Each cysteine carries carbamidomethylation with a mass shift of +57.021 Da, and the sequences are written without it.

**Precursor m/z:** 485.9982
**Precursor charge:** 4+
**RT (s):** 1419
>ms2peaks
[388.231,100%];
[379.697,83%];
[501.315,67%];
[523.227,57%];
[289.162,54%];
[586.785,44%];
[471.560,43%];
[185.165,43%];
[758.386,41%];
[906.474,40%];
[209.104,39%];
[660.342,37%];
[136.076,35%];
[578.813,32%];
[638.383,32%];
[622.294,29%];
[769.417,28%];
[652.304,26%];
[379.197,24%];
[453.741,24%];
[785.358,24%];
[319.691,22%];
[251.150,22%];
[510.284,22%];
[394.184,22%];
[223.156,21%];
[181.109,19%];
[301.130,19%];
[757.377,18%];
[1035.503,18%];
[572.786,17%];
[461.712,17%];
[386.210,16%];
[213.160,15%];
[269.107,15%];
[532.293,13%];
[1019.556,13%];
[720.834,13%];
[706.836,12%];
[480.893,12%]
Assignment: HAGQEVYHIHMHLVGGR
Confidence: almost certain
Elemental formula: C85H129N29O22S; Calculated monoisotopic mass: 1939.9588 Da; Intensity explained: 77%; Backbone bonds with an ion: 12 of 16; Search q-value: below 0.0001; Source protein: Purine nucleoside phosphoramidase (hinT, A0A6L9JI19); Protein positions: 92-108; Residues whose order the peaks leave open: H1-A2, G3-Q4, G15-R17
Peak labels: 289.162 (y3 +GGR); 388.231 (y4 +V); 501.315 (y5 +L); 319.691 (y6²⁺ +H); 769.417 (y7 +M); 906.474 (y8 +H); 453.741 (y8²⁺); 1019.556 (y9 +I); 510.284 (y9²⁺); 578.813 (y10²⁺ +H); 386.210 (y10³⁺); 660.342 (y11²⁺ +Y); 209.104 (b2 +HA); 394.184 (b4 +GQ); 523.227 (b5 +E); 622.294 (b6 +V); 785.358 (b7 +Y); 461.712 (b8²⁺ +H); 1035.503 (b9 +I); 586.785 (b10²⁺ +H); 652.304 (b11²⁺ +M); 720.834 (b12²⁺ +H); 480.893 (b12³⁺); 181.109 (a2); 185.165 (int. LV-CO); 213.160 (int. LV); 223.156 (int. HI-CO); 251.150 (int. HI); 269.107 (int. HM); 301.130 (int. YH); 136.076 (immonium Y)

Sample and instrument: The sample is from Photorhabdus laumondii. Enzyme: trypsin. Data were collected on Q Exactive.